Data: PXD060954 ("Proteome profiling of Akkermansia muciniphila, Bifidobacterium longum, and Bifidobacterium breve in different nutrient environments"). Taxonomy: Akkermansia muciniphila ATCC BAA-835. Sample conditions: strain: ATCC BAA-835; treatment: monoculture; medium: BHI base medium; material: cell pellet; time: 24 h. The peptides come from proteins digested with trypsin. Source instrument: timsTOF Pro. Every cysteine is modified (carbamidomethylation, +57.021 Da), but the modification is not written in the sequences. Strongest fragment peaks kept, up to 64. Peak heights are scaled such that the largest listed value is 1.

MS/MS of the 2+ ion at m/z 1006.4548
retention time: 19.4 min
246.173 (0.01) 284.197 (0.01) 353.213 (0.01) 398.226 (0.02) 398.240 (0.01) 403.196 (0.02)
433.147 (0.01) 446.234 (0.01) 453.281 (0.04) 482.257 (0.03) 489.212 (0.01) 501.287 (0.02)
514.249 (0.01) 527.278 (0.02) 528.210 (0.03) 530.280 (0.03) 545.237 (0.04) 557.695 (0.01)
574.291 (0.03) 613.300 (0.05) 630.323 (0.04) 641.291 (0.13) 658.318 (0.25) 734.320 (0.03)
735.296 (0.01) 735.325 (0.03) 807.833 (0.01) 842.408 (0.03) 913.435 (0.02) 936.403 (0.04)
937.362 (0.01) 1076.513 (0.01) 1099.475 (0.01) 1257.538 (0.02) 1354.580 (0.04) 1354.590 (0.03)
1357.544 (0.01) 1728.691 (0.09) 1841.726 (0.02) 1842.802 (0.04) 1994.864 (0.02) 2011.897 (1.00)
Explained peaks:
ion	m/z
y4	446.23
y5 +Q	574.29
y6 +C	734.32
y8 +AM	936.40
y9 +Y	1099.48
y11 +SA	1257.54
y12 +P	1354.59
y14²⁺ +ME	807.83
y15 +N	1728.69
b3 +GIL	284.20
b4 +N	398.24
b6 +ME	658.32
b8 +PS	842.41
b9 +A	913.44
b10 +Y	1076.51
b6-NH3	641.29
a6	630.32
p	2011.90
Likeliest peptide: GILNMEPSAYAMCQAEAR
Certainty: very high
Lower-ranked matches: n/a
Modified residues: only the fixed ones | Chemical formula: C83H134N24O28S3 | Calculated mass: 2010.8962 Da | Intensity explained: 76% | Cleavages seen: 10 of 17 | Source protein: ATP-dependent Clp protease ATP-binding subunit ClpX (clpX, B2UQZ1) | Protein positions: 60-77 | Species: Akkermansia muciniphila | Measured neutral mass: 2010.895 Da | Order not fixed by the main ion series: G1-L3, M5-E6, A11-M12, A15-R18